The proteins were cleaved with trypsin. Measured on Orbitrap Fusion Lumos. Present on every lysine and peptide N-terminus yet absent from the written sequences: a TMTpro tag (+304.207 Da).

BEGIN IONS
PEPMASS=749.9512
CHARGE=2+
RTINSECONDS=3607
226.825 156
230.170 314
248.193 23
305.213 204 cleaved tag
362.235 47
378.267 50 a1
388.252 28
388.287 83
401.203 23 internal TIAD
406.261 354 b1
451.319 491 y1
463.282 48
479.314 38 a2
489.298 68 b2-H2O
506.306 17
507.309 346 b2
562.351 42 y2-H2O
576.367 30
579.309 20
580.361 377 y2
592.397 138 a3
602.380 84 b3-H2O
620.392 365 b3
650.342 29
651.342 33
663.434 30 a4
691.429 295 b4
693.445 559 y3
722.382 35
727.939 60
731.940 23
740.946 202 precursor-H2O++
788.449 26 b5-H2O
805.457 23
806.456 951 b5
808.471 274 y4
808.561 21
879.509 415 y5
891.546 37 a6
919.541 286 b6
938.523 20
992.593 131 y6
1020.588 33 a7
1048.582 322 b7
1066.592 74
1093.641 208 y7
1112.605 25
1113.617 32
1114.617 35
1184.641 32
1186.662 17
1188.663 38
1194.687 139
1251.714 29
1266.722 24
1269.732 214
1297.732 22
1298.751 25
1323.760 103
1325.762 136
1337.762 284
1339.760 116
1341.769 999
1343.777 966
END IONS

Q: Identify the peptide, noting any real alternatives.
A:
- TTIADIEK: high, 99%

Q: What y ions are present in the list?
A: y1, y2, y3, y4, y5, y6 and y7.

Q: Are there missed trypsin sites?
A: It has none.